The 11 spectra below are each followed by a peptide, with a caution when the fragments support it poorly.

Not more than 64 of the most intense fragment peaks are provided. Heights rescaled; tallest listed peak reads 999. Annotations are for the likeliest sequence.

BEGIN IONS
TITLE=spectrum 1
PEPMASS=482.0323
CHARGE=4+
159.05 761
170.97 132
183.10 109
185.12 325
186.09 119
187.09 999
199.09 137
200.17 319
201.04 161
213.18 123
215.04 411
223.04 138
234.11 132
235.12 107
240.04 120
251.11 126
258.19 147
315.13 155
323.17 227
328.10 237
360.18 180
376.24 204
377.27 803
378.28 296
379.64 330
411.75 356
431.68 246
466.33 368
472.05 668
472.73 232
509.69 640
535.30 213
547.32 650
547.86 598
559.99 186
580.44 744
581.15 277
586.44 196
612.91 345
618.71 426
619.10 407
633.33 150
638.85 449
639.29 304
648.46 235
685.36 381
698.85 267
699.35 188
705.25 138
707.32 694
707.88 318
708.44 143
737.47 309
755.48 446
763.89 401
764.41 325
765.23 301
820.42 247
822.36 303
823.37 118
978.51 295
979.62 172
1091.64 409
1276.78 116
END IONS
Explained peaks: y5 = 586.44; y6 +V = 685.36; y7 +H = 822.36; y7^2 = 411.75; y9 +GV = 978.51; y10 +I = 1091.64; y11 +K[Carbamidomethyl] = 1276.78; y11^2 = 638.85; y12^2 +H = 707.32; y12^3 = 472.05; y13^2 +L = 763.89; y13^3 = 509.69; y14^2 +L = 820.42; y15^3 +V = 580.44; y16^3 +D = 618.71; b2 +AD = 187.09; y3-H2O = 315.13; a2 = 159.05; a3 = 258.19; y7 iso1 = 823.37; y9 iso1 = 979.62
Peptide matches:
- ADVLLHK[Carbamidomethyl]IGVHVRPLSN, probability 75%
- ADVLLH[Carbamidomethyl]KIGVHVRPLSN, probability 10%
Same sequence; the site is what is uncertain.

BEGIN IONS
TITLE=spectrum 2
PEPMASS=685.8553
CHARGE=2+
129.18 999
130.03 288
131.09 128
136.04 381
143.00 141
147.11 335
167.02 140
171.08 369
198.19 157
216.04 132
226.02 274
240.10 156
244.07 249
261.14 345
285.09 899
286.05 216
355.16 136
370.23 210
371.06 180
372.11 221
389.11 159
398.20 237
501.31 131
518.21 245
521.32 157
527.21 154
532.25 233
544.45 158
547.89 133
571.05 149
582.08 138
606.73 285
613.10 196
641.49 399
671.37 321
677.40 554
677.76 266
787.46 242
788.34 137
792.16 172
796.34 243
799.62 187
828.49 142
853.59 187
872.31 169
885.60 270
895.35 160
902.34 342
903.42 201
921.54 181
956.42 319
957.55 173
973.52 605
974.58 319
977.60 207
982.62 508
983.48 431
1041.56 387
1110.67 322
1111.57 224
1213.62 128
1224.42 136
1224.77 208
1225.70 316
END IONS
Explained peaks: y1 +K = 147.11; y2 +N = 261.14; y3 +Q = 389.11; y4 +E = 518.21; y6 +RI = 787.46; y7 +D = 902.34; y8 +A = 973.52; b2 +[Delta:H(2)C(2)]-SG = 171.08; b3 +N = 285.09; b4 +I = 398.20; b8 = 853.59; b9 +E = 982.62; b10 +Q = 1110.67; y1-H2O = 129.18; y4-NH3 = 501.31; a2 = 143.00; a4 = 370.23; y6 iso1 = 788.34; y7 iso1 = 903.42; y8 iso1 = 974.58; b10 iso1 = 1111.57
Peptide matches:
- [Delta:H(2)C(2)]-SGNIADRIEQNK, probability 85%
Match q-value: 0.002
Residues the ladder does not order: S1-G2, R7-I8

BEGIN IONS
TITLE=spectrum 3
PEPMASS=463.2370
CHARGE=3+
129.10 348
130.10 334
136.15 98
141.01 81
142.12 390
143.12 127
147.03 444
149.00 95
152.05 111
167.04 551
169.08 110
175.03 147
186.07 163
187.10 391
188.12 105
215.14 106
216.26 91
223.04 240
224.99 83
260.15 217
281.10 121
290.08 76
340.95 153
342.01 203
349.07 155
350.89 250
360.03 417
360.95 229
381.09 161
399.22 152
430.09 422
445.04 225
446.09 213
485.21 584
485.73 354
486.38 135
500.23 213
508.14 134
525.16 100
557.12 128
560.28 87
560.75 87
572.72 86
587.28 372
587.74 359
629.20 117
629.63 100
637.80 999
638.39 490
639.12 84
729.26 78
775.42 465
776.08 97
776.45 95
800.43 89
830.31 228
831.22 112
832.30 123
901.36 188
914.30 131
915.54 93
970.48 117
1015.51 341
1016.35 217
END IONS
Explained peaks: y1 +K = 147.03; y2 +L = 260.15; y4 +AN = 445.04; y5 +D = 560.28; y7^2 +SA = 360.03; y8 +G = 775.42; y9^2 +H[Carbamidomethyl] = 485.21; y11^2 +GF = 587.28; y12^2 +T = 637.80; b2 +IT = 215.14; b10^2 = 508.14; y1-H2O = 129.10; a2 = 187.10; a7 = 729.26
Peptide matches:
- ITGFH[Carbamidomethyl]GSADANLK, probability 60%
- ITGFHGSAD[Carbamidomethyl]ANLK, probability 5%
Same sequence; the site is what is uncertain.

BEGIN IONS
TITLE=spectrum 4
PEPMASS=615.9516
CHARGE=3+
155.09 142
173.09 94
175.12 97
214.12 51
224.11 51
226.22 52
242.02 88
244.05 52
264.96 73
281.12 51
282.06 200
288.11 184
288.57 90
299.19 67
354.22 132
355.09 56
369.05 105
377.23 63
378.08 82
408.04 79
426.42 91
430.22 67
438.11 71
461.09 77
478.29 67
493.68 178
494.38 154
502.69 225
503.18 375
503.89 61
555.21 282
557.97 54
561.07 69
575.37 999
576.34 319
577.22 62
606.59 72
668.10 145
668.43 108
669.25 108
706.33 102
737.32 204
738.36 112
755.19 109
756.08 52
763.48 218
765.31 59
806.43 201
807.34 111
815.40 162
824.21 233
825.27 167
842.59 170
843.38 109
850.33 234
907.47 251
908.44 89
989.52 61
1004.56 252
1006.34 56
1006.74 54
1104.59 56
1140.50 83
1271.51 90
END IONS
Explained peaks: y1 +R = 175.12; y3 +TT = 377.23; y4 +T = 478.29; y5 +P = 575.37; y5^2 = 288.11; y6 +M = 706.33; y7 +G = 763.48; y8 +S = 850.33; y9 +G = 907.47; y10 +P = 1004.56; y10^2 = 503.18; b2 +SH[Carbamidomethyl] = 282.06; b3 +S = 369.05; b5 +GE = 555.21; b6 +L = 668.43; b7 +S = 755.19; b7^2 = 378.08; b8 +S = 842.59; b12 = 1140.50; b13 +M = 1271.51; b4-H2O = 408.04; b7-H2O = 737.32; y5 iso1 = 576.34; b7-H2O iso1 = 738.36; b7 iso1 = 756.08; y9 iso1 = 908.44
Peptide matches:
- SH[Carbamidomethyl]SGELSSPGSGMPTTTR, probability 60%
- [Carbamidomethyl]-SHSGELSSPGSGMPTTTR, probability 15%
Same sequence; the site is what is uncertain.

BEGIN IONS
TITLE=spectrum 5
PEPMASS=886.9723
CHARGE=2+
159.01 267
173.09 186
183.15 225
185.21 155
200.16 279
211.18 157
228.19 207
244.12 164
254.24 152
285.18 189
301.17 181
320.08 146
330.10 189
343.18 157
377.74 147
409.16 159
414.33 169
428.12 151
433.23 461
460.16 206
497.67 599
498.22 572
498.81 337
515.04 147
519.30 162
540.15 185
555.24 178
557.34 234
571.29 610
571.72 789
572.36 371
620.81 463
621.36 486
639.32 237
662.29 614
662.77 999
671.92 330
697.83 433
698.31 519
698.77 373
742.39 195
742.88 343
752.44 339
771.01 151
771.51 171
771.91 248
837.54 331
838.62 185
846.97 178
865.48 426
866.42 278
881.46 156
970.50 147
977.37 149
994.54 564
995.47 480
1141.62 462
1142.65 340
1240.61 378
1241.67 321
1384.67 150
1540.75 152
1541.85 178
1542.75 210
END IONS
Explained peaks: b3 +RDH = 409.16; b4 +M = 540.15; b5 +V = 639.32; b6 +L = 752.44; b7 +L = 865.48; b8 +E = 994.54; b9 +F = 1141.62; b9^2 = 571.29; b10 +V = 1240.61; b10^2 = 620.81; b14 = 1540.75; b14^2 = 771.01; y4-H2O = 343.18; y5-H2O = 414.33; b2-H2O = 254.24; b5-H2O = 621.36; a2 = 244.12; a7 = 837.54; b13^2 or y14-H2O^2 = 742.39; b7 iso1 = 866.42; b9 iso1 = 1142.65; b10 iso1 = 1241.67; b14 iso1 = 1541.85
Peptide matches:
- RDHMVLLEFVTAAGIT, probability 99%
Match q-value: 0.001
Residues the ladder does not order: R1-H3, T11-G14, I15-T16

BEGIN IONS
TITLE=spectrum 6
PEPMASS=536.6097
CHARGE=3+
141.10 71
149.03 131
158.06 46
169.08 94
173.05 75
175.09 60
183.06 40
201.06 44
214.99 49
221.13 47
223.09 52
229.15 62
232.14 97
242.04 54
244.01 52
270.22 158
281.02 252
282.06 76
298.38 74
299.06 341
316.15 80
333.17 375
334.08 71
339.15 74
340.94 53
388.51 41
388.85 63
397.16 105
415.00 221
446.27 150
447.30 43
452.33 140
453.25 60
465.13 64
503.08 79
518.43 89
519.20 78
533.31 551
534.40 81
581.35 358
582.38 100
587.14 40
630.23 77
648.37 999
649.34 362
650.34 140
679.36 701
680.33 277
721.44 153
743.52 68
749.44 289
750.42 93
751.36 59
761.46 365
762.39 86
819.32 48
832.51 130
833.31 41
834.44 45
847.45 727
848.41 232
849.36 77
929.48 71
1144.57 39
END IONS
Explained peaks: y1 +R = 175.09; y2 +G = 232.14; y3 +T = 333.17; y4 +I = 446.27; y5 +S = 533.31; y6 +D = 648.37; y7 +I = 761.46; y8 +A = 832.51; y9 +P = 929.48; b2 +RL = 270.22; b5 +S[Phospho]LE = 679.36; b6^2 +P = 388.85; b7 +A = 847.45; y3-NH3 = 316.15; b3-H3PO4 = 339.15; b4-H3PO4 = 452.33; b5-H3PO4 = 581.35; b7-H3PO4 = 749.44; b10-H2O = 1144.57; y4 iso1 = 447.30; y5 iso1 = 534.40; b5-H3PO4 iso1 = 582.38; y6 iso1 = 649.34; b5 iso1 = 680.33; b7-H3PO4 iso1 = 750.42; y7 iso1 = 762.39; b7 iso1 = 848.41
Peptide matches:
- RLS[Phospho]LEPAIDSITGR, probability 95%
Residues the ladder does not order: R1-L2, S3-E5

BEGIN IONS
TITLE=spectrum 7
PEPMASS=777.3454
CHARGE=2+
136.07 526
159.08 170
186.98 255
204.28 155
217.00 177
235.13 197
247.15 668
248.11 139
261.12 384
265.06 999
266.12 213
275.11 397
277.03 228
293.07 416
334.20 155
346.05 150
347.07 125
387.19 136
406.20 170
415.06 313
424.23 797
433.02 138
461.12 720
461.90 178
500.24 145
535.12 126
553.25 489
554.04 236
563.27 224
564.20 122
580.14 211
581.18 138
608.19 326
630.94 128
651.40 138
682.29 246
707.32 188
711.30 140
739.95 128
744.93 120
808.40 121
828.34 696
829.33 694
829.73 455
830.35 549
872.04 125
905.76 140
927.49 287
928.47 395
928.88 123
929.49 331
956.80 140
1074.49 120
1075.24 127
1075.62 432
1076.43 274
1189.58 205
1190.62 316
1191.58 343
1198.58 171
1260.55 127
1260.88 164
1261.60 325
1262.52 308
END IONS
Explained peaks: y2 +GK = 204.28; y3 +G = 261.12; y4 +Y = 424.23; y5 +E = 553.25; y6 +Q[Deamidated] = 682.29; y7 +F = 829.73; y7^2 = 415.06; y8 +V = 928.47; y9 +F = 1075.62; y10 +D = 1190.62; y11 +A = 1261.60; b2 +EY = 293.07; b2-H2O = 275.11; b3-H2O = 346.05; b4-H2O = 461.12; b5-H2O = 608.19; b6-H2O = 707.32; a2 = 265.06; y4-H2O or y7-H2O^2 = 406.20; immonium Y = 136.07; y9 iso1 = 1076.43; y11 iso1 = 1262.52
Peptide matches:
- EYADFVFQ[Deamidated]EYGGK, probability 98%
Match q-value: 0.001
Residues the ladder does not order: E1-Y2, G12-K13

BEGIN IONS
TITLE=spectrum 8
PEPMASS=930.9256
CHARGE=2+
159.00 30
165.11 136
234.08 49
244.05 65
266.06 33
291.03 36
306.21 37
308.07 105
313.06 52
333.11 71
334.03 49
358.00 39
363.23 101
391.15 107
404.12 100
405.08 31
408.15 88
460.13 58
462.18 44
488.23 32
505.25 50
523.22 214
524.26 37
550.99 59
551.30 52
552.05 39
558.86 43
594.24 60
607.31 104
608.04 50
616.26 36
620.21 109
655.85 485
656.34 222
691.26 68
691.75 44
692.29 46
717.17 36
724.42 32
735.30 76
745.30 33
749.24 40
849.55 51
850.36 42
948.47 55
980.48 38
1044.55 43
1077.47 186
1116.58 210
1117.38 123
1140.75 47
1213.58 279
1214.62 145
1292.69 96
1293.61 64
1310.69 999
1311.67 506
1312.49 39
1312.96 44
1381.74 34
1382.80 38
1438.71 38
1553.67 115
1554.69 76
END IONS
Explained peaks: y2 +SK = 234.08; y7 = 735.30; y9 +VN = 948.47; y11 +PA = 1116.58; y11^2 = 558.86; y12 +P = 1213.58; y12^2 = 607.31; y13 +P = 1310.69; y13^2 = 655.85; y14 +A = 1381.74; y15 +G = 1438.71; y16 +N[Deamidated] = 1553.67; b2 +FC[Carbamidomethyl] = 308.07; b5 +N[Deamidated]GA = 551.30; b7 +PP = 745.30; y13-H2O = 1292.69; b2-NH3 = 291.03; a5 = 523.22; y6 or a6 = 620.21; y12 iso1 = 1214.62; y13 iso1 = 1311.67; y16 iso1 = 1554.69
Peptide matches:
- FC[Carbamidomethyl]N[Deamidated]GAPPPAVNDGTLDSK, probability 98%
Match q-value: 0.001
Residues the ladder does not order: F1-C2, P8-A9, V10-N11, D12-D16, S17-K18

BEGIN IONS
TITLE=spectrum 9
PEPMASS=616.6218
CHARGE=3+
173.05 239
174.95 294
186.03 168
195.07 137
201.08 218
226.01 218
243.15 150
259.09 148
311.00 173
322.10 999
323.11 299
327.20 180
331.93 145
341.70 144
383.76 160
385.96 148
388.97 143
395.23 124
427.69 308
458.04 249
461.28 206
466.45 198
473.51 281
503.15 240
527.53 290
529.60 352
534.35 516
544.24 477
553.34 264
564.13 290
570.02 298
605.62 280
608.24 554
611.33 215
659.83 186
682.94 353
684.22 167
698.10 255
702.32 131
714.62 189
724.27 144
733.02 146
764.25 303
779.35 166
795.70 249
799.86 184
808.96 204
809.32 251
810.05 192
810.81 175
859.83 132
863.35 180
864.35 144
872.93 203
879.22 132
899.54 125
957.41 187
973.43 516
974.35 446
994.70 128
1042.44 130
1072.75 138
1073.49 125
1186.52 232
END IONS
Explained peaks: y1 +R = 174.95; y2 +F = 322.10; y4 +PD = 534.35; y5^2 +K = 331.93; y6^2 +N = 388.97; y9^2 +DDV = 553.34; b8 = 973.43; b10 +VN = 1186.52; b13^2 +KPD = 764.25; y9-H2O^2 = 544.24; a2 = 201.08
Peptide matches:
- DLQRN[Deamidated]DDDVNKPDFR, probability 60%
- DLQ[Deamidated]RNDDDVNKPDFR, probability 30%
Same sequence; the site is what is uncertain.

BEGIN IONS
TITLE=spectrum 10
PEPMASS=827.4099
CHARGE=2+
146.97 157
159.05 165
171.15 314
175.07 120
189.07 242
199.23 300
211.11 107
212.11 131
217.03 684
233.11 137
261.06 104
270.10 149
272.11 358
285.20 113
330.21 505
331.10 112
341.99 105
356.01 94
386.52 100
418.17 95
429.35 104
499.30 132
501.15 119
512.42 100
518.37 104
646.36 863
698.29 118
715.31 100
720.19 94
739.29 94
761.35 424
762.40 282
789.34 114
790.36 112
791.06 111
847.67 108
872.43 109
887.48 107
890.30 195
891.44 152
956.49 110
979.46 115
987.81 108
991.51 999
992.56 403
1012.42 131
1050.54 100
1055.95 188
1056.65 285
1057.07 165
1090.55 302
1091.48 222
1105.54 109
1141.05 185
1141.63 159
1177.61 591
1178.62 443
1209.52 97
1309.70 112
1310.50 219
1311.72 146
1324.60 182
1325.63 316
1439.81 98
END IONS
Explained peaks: y1 +R = 175.07; y2 +P = 272.11; y4 +LN = 499.30; y5 +F = 646.36; y6 +N[Deamidated] = 761.35; y7 +E = 890.30; y8 +T = 991.51; y9 +V = 1090.55; y10 +S = 1177.61; y11 +F = 1324.60; b2 +SE = 217.03; b3 +L = 330.21; y7-H2O = 872.43; a2 = 189.07; y8 iso1 = 992.56; y9 iso1 = 1091.48; y10 iso1 = 1178.62
Peptide matches:
- SELFSVTEN[Deamidated]FLNPR, probability 99%
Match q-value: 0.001
Residues the ladder does not order: S1-E2, L11-N12

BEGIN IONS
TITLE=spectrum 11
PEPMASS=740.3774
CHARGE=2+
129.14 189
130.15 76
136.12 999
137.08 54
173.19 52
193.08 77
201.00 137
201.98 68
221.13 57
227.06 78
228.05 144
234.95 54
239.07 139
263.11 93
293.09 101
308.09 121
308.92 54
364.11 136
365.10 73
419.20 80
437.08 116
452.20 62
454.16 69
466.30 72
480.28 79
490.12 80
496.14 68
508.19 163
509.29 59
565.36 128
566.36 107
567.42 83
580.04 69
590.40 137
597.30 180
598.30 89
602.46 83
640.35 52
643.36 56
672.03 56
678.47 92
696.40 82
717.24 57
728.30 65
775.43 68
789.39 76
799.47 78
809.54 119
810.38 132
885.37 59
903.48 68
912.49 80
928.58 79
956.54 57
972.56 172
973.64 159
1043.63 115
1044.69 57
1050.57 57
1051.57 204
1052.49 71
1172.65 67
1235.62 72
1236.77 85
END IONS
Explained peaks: y4 = 496.14; y5 +T = 597.30; y6 +V = 696.40; y7 +L = 809.54; y8 +Y = 972.56; y9 +A = 1043.63; y10 +E = 1172.65; b3 +SGY = 308.09; b4 +E = 437.08; b5 +A = 508.19; b11 = 1235.62; y2-H2O = 227.06; y6-H2O = 678.47; b4-H2O = 419.20; b5-H2O = 490.12; a5 = 480.28; a9 = 956.54; immonium Y = 136.12; b5 iso1 = 509.29; y5 iso1 = 598.30; y9 iso1 = 1044.69
Peptide matches:
- SGYEAYLVTHNLL, probability 99%
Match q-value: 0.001
Residues the ladder does not order: S1-Y3, H10-N11

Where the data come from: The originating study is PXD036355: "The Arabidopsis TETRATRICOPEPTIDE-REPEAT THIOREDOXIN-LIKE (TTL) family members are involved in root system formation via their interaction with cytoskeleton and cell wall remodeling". The specimen is from Arabidopsis thaliana. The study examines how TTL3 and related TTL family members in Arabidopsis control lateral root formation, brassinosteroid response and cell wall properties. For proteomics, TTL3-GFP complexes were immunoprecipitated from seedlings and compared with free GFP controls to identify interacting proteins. Proteins were proteolysed with trypsin. Instrument = Orbitrap Fusion. Fragment tolerance: 0.5 m/z.